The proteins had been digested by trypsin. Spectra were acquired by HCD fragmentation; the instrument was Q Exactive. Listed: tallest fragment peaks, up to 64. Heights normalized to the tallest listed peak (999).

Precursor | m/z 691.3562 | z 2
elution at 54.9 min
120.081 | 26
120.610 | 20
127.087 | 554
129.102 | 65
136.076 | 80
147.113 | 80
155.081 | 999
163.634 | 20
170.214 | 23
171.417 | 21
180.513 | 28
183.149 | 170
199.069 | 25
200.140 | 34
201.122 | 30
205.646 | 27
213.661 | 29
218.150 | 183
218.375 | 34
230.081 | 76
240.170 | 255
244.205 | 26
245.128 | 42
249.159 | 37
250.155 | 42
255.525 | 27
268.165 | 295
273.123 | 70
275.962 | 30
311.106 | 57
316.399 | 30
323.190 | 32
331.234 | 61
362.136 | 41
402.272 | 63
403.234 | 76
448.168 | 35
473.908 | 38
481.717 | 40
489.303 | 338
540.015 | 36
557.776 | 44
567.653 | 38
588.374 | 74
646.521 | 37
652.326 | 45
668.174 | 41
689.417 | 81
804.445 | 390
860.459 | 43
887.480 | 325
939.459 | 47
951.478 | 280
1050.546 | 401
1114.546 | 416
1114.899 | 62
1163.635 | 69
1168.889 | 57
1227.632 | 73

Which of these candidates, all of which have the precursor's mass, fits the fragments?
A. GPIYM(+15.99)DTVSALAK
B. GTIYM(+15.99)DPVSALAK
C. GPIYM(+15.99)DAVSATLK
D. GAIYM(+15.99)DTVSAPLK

It's A: GPIYM(+15.99)DTVSALAK. b and y ion matches: 14 for A, 6 for B, 9 for C and 1 for D.

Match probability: 99%
Fragment ions: 147.113 -> y(1), 218.150 -> y(2), 331.234 -> y(3), 402.272 -> y(4), 489.303 -> y(5), 588.374 -> y(6), 689.417 -> y(7), 804.445 -> y(8), 951.478 -> y(9), 1114.546 -> y(10), 557.776 -> y(10) 2+, 1227.632 -> y(11), 155.081 -> b(2), 268.165 -> b(3), 129.102 -> y(1)-H2O, 200.140 -> y(2)-H2O, 201.122 -> y(2)-NH3, 887.480 -> y(9)-CH4SO, 1050.546 -> y(10)-CH4SO, 1163.635 -> y(11)-CH4SO, 250.155 -> b(3)-H2O, 127.087 -> a(2), 240.170 -> a(3), 311.106 -> int(YM(+15.99)), 136.076 -> imm(Y)